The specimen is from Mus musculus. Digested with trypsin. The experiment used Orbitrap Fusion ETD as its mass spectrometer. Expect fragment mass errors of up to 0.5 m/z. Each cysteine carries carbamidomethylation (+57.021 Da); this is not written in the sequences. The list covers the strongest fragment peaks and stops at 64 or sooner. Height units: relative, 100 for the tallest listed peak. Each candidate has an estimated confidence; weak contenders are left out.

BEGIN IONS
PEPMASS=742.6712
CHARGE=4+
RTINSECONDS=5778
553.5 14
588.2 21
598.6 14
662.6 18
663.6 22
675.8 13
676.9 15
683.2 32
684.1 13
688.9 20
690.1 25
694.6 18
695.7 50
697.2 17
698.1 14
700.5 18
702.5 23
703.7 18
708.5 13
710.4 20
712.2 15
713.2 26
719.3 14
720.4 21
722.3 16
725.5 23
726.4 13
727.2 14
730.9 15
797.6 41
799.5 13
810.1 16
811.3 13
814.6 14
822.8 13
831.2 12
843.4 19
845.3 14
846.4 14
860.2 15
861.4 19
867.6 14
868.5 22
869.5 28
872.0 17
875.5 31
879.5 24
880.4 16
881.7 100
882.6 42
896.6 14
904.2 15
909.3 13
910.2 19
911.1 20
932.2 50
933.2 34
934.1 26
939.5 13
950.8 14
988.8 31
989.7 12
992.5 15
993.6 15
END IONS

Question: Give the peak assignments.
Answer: 712.2 = y6, 881.7 = y16^2, 932.2 = y17^2, 988.8 = y18^2, 879.5 = b8, 992.5 = b9, 880.4 = b8 M+1

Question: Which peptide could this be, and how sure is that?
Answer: QLLWGPALLITPVLEPGKTEVTGYFPK
Confidence: 99%